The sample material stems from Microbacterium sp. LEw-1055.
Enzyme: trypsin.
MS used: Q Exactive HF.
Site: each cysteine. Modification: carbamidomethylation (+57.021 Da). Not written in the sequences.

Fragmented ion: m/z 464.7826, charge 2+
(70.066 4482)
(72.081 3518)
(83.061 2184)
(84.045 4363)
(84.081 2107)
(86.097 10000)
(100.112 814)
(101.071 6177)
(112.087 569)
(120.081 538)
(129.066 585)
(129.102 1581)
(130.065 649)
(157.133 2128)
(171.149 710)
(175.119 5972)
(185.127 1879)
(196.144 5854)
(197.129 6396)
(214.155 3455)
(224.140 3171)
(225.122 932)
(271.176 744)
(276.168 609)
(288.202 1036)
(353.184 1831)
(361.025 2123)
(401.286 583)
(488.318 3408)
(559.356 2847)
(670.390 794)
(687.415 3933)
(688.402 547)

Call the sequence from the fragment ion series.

For precursor m/z 464.7826 and charge 2+: neutral mass 927.551 Da.

Take water plus a proton (19.018) as the start and read the y series from the C-terminus:
y1 175.119: +156.101 = R
y2 288.202: +113.083 = L/I
y3 401.286: +113.084 = L/I
y4 488.318: +87.032 = S
y5 559.356: +71.038 = A
y6 687.415: +128.059 = Q
Taking the last y ion from MH+ leaves 241.14 = a gap that fits L/I + Q (order open)

Partial sequence: (241.14 Da)QASLLR. Mass does not tell L from I, so L stands for either.

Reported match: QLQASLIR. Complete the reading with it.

The gap of 241.14 is QL, calculated 241.143.
The whole peptide comes to 927.550 Da, against 927.551 measured.

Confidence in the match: very high, 99%
Annotation:
175.12: y1
288.20: y2
401.29: y3
488.32: y4
559.36: y5
687.42: y6
271.18: y2-NH3
670.39: y6-NH3
224.14: b2-H2O
225.12: b2-NH3
353.18: b3-NH3
101.07: a1
214.16: a2
84.05: imm. Q-NH3
86.10: imm. L/I
112.09: imm. R-NH3